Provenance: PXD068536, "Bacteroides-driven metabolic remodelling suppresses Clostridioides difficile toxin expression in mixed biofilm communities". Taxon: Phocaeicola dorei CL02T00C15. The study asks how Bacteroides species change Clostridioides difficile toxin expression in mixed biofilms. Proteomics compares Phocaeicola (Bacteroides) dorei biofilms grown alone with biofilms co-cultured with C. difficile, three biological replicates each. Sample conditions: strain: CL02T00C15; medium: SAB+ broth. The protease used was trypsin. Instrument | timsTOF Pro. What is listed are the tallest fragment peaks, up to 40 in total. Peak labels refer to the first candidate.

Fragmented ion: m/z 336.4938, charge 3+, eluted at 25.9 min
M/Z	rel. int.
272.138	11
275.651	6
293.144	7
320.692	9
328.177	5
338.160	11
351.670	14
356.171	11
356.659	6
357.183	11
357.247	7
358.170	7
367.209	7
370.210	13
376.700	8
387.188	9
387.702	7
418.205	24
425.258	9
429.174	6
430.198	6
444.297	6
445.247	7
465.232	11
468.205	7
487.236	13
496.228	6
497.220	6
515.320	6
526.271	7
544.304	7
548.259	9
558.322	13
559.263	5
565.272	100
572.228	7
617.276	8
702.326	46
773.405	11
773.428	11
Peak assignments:
y3: 418.205
y4: 565.272
y5: 702.326
y5++: 351.670
y6++: 387.188
y2-NH3: 272.138
int(FAH): 356.171
Candidate sequences:
#1 SFAHFENR [almost certain]
Mods: none; Precursor error: -2.5 ppm; Bonds covered: 4 of 7; Protein match: N-succinylornithine carbamoyltransferase (argF', A0A412ZH87); Position in protein: 111-118; Stretches of unproven order: S1-F2, E6-R8